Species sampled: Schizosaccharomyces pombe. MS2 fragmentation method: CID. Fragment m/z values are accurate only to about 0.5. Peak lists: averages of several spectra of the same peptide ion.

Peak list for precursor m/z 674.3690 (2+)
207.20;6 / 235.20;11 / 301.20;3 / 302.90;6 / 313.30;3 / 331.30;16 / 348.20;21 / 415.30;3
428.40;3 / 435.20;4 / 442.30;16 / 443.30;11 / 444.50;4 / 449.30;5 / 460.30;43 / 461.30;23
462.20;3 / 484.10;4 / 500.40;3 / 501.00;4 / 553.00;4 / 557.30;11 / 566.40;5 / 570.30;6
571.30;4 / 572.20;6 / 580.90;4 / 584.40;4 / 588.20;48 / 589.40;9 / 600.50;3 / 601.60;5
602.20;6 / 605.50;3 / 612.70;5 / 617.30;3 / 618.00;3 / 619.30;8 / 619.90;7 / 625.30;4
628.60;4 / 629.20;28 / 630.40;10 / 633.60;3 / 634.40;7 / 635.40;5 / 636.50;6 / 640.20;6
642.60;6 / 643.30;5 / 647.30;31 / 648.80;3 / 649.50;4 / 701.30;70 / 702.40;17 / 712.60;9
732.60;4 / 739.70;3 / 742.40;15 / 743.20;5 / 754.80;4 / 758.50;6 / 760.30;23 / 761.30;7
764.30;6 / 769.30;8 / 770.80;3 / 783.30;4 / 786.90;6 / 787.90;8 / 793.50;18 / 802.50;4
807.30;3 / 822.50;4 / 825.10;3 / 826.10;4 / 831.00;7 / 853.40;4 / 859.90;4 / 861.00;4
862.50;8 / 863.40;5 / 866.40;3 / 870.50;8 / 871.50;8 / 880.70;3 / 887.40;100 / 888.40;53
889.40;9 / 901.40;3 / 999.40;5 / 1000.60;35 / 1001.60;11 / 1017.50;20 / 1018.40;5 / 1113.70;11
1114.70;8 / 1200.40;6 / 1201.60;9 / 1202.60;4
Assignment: SFLLWIQEPSK - 99%
PTMs: none
Molecular formula: C65H98N14O17
Explained intensity: 55%
Protein match: rDNA transcriptional regulator pol5 (pol5, O60094)
Order taken from the database: S1-F2, P9-S10
Marked peaks:
a2: 207.20
b2: 235.20
y3: 331.30
b3: 348.20
y4-H2O: 442.30
y4: 460.30
y9 2+: 557.30
y5-H2O: 570.30
y5: 588.20
b5-H2O: 629.20
b5: 647.30
y6: 701.30
y6 13C: 702.40
b6-H2O: 742.40
b6: 760.30
b6 13C: 761.30
b7-NH3: 871.50
y7: 887.40
y8: 1000.60
y8 13C: 1001.60
b8: 1017.50
b8 13C: 1018.40
y9: 1113.70
b10: 1201.60
b10 13C: 1202.60